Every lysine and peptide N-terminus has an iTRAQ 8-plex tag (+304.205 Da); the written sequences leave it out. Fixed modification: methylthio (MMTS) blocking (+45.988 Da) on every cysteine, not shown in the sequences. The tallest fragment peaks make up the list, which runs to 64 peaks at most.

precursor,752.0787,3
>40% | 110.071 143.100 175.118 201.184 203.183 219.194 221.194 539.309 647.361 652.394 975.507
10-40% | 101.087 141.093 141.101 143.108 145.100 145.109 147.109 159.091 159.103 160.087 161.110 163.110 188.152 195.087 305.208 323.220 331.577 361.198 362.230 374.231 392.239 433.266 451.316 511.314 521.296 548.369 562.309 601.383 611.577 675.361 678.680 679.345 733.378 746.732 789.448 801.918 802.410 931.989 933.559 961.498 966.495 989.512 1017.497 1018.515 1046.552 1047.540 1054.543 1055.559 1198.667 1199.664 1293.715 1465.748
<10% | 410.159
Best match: SFLHGDGEKNTVWR [99%]
Modifications: only the fixed ones
Elemental formula: C87[13C]14H156N28[15N]2O28
Calculated mass: 2253.2116 Da
Precursor mass error: +1.2 ppm
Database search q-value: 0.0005
Precursor neutral mass: 2253.214 Da
Residues the ladder does not order: G5-D6, E8-K9, N10-V12
Fragment assignments: 175.118 is y1+, 361.198 is y2+, 675.361 is y5+, 1293.715 is y8+, 647.361 is y8++, 1465.748 is y10+, 733.378 is y10++, 801.918 is y11++, 931.989 is y13++, 392.239 is b1+, 539.309 is b2+, 652.394 is b3+, 789.448 is b4+, 961.498 is b6+, 1018.515 is b7+, 521.296 is b2-H2O+, 511.314 is a2+, 110.071 is imm H, 159.091 is imm W

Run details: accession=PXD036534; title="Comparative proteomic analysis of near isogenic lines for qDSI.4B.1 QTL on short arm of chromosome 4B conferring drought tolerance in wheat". organism=Triticum aestivum. Conditions of this sample: strain: near-isogenic line pair qDSI.4B.1-8; material: flag leaf; time: 7 days after anthesis; fraction: 8. The protein sample was treated with trypsin for digestion. Acquisition instrument: Q Exactive HF.